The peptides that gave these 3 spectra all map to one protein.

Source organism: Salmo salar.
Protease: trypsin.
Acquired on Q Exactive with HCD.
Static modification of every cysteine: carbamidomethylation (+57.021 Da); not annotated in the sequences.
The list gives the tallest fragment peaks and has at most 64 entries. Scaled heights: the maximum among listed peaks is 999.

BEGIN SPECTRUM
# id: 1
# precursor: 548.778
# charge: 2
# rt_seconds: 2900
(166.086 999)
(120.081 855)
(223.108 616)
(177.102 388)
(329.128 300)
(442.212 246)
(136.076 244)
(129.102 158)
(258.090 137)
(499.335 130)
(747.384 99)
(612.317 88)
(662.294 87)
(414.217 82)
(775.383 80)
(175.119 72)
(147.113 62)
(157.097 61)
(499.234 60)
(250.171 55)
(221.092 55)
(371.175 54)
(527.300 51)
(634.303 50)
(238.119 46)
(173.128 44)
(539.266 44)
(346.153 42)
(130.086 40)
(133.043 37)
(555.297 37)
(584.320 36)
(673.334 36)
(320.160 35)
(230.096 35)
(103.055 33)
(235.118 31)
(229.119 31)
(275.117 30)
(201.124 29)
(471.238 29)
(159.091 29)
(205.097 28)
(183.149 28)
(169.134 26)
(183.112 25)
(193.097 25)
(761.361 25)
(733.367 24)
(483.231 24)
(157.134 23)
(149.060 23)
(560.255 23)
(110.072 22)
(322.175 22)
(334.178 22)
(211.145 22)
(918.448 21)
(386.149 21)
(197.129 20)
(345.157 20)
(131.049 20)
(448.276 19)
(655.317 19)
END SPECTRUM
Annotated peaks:
y1 166.086
y2 223.108
y3 322.175
b2 211.145
b3 371.175
b4 442.212
b5 555.297
b6 612.317
b7 775.383
y2-H2O 205.097
a2 183.149
a4 414.217
a5 527.300
a6 584.320
a7 747.384
int. VG-CO 129.102
int. VG 157.097
int. GY-CO 193.097
int. GY 221.092
int. PC-CO 230.096
int. PC 258.090
int. GYV 320.160
int. PCA 329.128
int. IGY 334.178
int. CAI 345.157
int. PCAIG 499.234
int. PCAIGY 662.294
imm. F 120.081
imm. C(cam) 133.043
imm. Y 136.076
Suggested sequence: LPCAIGYVGF (prob. 99%)

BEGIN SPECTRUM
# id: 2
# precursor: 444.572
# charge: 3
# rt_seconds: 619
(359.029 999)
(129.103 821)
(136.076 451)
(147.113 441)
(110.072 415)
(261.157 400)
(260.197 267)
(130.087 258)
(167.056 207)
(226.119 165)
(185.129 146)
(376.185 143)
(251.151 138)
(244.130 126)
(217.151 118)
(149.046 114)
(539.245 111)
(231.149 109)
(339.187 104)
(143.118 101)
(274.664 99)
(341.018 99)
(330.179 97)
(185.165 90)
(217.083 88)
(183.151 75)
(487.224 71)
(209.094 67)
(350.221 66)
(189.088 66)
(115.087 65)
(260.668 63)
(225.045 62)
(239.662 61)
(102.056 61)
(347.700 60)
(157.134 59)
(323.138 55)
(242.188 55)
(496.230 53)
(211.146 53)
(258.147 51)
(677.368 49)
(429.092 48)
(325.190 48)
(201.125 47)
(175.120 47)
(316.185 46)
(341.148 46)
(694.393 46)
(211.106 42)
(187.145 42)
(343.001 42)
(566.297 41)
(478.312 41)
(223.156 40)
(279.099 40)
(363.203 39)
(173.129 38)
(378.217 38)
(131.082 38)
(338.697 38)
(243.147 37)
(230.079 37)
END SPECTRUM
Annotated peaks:
y1 147.113
y2 261.157
y2²⁺ 131.082
y3 376.185
y4 539.245
y8²⁺ 496.230
b4 478.312
b4²⁺ 239.662
b6 694.393
b6²⁺ 347.700
y1-H2O 129.103
y1-NH3 130.087
y2-H2O 243.147
y2-NH3 244.130
y8-H2O²⁺ 487.224
b2-NH3 211.146
b4-NH3²⁺ 231.149
b5-NH3²⁺ 274.664
b6-NH3 677.368
b6-H2O²⁺ 338.697
b6-NH3²⁺ 339.187
int. VLH 350.221
imm. E 102.056
imm. H 110.072
imm. Y 136.076
Suggested sequence: KVLHSEVYN[Deamidated]NK (prob. 99%)

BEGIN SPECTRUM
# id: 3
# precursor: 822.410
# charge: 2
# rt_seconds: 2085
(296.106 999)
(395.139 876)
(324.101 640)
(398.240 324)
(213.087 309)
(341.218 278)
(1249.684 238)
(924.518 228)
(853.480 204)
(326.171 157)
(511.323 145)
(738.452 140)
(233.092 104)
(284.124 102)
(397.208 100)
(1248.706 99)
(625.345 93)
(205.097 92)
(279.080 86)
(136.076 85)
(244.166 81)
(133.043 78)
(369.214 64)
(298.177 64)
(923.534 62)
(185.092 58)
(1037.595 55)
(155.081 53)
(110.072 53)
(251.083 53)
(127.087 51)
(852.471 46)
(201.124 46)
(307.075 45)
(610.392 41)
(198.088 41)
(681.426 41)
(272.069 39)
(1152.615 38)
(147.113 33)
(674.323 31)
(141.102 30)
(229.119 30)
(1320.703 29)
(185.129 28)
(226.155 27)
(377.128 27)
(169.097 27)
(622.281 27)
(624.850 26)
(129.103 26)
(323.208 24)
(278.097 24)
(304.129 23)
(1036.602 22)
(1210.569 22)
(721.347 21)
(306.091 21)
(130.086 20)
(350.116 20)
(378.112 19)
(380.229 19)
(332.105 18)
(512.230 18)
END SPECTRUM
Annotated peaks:
y1 147.113
y2 244.166
y3 341.218
y4 398.240
y5 511.323
y6 610.392
y7 681.426
y8 738.452
y9 853.480
y10 924.518
y11 1037.595
y12 1152.615
y13 1249.684
y13²⁺ 625.345
y14 1320.703
b2 324.101
b3 395.139
y1-H2O 129.103
y1-NH3 130.086
y2-H2O 226.155
y3-H2O 323.208
y4-H2O 380.229
b2-H2O 306.091
b3-H2O 377.128
a1 133.043
a2 296.106
int. GP-CO 127.087
int. AP-CO 141.102
int. GP 155.081
int. AP 169.097
int. PD-CO 185.092
int. IA 185.129
int. DI-CO 201.124
int. PD 213.087
int. DI 229.119
int. APD 284.124
int. PDI 326.171
int. APDI 397.208
imm. Y 136.076
Suggested sequence: CYAPDIAN[Deamidated]GAVIGPPK (prob. 99%)

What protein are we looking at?
Complement factor H (LOC106595673, A0ABM3CBC1).

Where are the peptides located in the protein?
LPCAIGYVGF (55-64), CYAPDIANGAVIGPPK (209-224), KVLHSEVYNNK (531-541).

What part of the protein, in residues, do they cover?
4% coverage, from 37 of 825 residues.